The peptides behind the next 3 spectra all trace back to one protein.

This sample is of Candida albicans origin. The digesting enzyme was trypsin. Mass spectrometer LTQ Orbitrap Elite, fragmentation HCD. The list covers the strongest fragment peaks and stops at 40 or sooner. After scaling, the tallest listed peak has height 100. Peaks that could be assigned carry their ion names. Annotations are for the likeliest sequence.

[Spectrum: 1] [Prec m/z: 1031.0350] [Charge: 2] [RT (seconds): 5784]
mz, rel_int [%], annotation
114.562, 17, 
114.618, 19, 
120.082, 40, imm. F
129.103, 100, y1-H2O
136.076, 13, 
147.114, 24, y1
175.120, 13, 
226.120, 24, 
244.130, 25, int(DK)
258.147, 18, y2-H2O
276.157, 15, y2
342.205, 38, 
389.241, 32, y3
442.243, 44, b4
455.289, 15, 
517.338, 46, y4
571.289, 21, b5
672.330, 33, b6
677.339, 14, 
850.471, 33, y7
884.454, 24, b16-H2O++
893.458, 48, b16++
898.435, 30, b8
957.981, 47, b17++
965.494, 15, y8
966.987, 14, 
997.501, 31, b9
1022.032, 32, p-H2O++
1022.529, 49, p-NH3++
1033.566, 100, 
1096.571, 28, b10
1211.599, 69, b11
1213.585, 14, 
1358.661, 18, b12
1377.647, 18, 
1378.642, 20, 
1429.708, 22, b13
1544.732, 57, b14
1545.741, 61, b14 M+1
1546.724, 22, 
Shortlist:
  GRLDETPEVVDFADKLEK (confidence 99%)

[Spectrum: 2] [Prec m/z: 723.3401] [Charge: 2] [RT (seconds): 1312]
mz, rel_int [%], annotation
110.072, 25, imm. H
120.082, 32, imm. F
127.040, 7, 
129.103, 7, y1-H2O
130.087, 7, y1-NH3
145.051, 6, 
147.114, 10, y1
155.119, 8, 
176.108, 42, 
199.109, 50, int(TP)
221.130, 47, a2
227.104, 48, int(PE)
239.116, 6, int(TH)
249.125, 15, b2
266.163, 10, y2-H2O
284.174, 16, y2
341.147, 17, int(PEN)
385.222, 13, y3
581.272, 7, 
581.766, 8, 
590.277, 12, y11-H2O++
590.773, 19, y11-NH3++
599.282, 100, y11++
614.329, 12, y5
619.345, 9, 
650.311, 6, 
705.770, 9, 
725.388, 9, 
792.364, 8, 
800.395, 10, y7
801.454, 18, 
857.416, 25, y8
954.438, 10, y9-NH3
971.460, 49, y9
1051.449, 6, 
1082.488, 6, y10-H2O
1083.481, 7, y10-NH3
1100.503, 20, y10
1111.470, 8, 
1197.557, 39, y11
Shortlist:
  FTPENGGETQTHK (confidence 99%)

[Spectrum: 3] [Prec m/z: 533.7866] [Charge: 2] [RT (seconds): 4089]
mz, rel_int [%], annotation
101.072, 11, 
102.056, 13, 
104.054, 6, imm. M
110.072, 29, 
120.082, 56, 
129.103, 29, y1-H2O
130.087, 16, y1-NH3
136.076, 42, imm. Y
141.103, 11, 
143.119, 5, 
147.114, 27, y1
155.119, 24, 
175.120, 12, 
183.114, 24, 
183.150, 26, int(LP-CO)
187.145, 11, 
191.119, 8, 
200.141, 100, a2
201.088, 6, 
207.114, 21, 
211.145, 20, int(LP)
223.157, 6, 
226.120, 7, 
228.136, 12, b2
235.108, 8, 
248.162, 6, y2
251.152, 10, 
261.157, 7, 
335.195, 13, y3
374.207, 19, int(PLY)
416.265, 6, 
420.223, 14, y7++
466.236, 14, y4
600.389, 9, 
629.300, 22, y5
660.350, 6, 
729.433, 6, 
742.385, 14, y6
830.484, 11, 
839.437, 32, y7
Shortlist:
  NLPLYMSTK (confidence 99%)

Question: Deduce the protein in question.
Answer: Isocitrate dehydrogenase [NADP] (IDP1, A0A1D8PHH7).

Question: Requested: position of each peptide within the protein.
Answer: FTPENGGETQTHK (185-197), NLPLYMSTK (232-240), GRLDETPEVVDFADKLEK (372-389).

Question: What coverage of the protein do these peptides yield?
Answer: 40 of 433 amino acid residues (9%).